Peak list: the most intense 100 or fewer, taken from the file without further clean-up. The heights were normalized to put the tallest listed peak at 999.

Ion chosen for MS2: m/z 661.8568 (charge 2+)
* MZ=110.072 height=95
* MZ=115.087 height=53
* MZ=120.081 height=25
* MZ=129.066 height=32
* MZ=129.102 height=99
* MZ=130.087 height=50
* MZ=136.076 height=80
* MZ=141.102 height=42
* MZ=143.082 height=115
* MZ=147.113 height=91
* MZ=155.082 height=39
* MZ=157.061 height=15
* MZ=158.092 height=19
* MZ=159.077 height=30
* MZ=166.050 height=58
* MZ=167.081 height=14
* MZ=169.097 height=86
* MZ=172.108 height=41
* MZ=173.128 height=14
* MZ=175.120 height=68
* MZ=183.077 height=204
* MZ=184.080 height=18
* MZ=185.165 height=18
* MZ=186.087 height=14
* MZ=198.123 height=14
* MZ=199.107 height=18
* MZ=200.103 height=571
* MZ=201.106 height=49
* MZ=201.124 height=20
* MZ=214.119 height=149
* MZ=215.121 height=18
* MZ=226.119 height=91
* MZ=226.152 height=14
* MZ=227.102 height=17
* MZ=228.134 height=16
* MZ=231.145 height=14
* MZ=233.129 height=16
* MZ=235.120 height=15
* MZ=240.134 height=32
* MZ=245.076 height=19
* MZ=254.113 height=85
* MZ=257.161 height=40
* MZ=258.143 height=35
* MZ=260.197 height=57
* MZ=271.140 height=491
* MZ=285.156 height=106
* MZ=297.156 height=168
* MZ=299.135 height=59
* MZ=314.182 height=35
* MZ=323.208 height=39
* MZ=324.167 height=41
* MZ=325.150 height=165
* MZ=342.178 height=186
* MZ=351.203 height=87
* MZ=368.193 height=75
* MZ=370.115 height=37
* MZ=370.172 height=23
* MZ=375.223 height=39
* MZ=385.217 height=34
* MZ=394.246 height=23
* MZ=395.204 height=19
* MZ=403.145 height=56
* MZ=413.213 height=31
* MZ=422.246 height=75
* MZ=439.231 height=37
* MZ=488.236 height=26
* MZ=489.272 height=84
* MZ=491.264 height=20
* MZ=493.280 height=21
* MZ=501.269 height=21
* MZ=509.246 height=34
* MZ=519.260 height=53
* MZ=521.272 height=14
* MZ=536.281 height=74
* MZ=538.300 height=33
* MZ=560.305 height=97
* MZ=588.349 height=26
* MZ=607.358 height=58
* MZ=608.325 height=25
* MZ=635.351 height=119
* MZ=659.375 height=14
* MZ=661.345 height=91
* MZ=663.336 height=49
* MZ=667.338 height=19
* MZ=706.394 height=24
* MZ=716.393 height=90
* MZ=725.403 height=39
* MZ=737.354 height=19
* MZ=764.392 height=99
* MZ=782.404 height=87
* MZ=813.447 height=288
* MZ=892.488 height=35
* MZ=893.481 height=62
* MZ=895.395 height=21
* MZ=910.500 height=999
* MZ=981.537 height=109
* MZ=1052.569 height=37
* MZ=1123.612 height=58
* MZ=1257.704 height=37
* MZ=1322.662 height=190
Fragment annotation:
y1 147.11
y3 375.22
y4 489.27
y5 560.31
y6 659.38
y7 716.39
y8 813.45
y9 910.50
y10 981.54
y11 1052.57
y12 1123.61
b2 200.10
b3 271.14
b4 342.18
b5 413.21
y1-H2O 129.10
y1-NH3 130.09
y2-H2O 258.14
y9-H2O 892.49
y9-NH3 893.48
b2-NH3 183.08
b3-NH3 254.11
b4-H2O 324.17
b4-NH3 325.15
b5-H2O 395.20
a2 172.11
a4 314.18
a5 385.22
AA-CO internal 115.09
AP-CO internal 141.10
AA internal 143.08
PG internal 155.08
AN-CO internal 158.09
AP internal 169.10
AN internal 186.09
NV internal 214.12
GVA internal 228.13
AAP internal 240.13
VAN internal 285.16
PPGV internal 351.20
PGVAN internal 439.23
PPGVAN internal 536.28
PGVANV internal 538.30
b2-NH3 M+1 184.08
b2 M+1 201.11
NV internal M+1 215.12
What it could be:
1. AQAAAPPGVANVEK [secure]
PTMs: none; Theoretical neutral mass: 1321.6990 Da; Bonds covered: 11 of 13; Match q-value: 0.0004; Source protein: SFRICE_013602 (SFRICE_013602, A0A2H1VGR6); Location: 353-366; Protein's organism: Spodoptera frugiperda

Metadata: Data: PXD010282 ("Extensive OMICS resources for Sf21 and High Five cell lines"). Organisms in this study: Spodoptera frugiperda and Trichoplusia ni. Sample details: strain: Sf21; material: cells; extract: tryptic peptides, high pH reversed-phase prefractionated; method: MaxQuant Andromeda peak list, HCD FTMS. Protease used: trypsin. Peaks come from MaxQuant's processed lists, in which most multiply charged fragments are given as 1+.